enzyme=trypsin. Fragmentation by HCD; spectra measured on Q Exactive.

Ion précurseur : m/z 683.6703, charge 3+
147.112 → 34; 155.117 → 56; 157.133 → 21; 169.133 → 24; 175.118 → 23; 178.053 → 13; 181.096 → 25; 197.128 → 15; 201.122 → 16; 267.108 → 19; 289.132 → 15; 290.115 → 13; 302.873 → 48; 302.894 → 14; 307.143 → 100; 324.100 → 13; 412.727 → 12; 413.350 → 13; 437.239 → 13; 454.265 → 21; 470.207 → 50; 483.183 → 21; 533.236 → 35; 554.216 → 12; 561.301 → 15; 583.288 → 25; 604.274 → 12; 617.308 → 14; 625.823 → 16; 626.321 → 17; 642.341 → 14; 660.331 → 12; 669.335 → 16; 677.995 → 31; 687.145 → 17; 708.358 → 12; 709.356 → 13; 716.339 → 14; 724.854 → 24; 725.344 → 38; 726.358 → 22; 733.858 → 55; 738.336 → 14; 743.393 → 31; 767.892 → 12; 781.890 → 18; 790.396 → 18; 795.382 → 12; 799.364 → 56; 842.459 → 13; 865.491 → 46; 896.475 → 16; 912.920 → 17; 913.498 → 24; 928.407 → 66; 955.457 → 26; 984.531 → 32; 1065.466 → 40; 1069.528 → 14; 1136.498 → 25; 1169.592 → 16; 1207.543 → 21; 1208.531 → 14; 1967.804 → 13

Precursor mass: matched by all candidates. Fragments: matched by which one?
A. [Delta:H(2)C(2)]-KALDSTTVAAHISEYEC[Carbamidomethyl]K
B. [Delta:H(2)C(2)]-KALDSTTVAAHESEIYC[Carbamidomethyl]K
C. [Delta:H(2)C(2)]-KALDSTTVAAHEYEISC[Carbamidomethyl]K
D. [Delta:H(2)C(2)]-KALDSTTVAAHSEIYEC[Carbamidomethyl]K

Answer B: [Delta:H(2)C(2)]-KALDSTTVAAHESEIYC[Carbamidomethyl]K.

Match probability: 0.90
Assignments: 147.112 = y1 +K; 307.143 = y2 +C[Carbamidomethyl]; 470.207 = y3 +Y; 583.288 = y4 +I; 799.364 = y6 +SE; 928.407 = y7 +E; 1065.466 = y8 +H; 533.236 = y8++; 1136.498 = y9 +A; 1207.543 = y10 +A; 604.274 = y10++; 155.117 = b1 +[Delta:H(2)C(2)]-K; 454.265 = b4 +ALD; 642.341 = b6 +ST; 743.393 = b7 +T; 842.459 = b8 +V; 913.498 = b9 +A; 984.531 = b10 +A; 561.301 = b11++ +H; 625.823 = b12++ +E; 669.335 = b13++ +S; 733.858 = b14++ +E; 790.396 = b15++ +I; 289.132 = y2-H2O; 290.115 = y2-NH3; 437.239 = b4-NH3; 412.727 = b8-H2O++; 896.475 = b9-NH3; 617.308 = b12-NH3++; 660.331 = b13-H2O++; 724.854 = b14-H2O++; 725.344 = b14-NH3++; 781.890 = b15-NH3++; 677.995 = precursor-NH3+++; 201.122 = int TV; 267.108 = int HE; 324.100 = int YC[Carbamidomethyl]; 483.183 = int HESE; 626.321 = b12++ 13C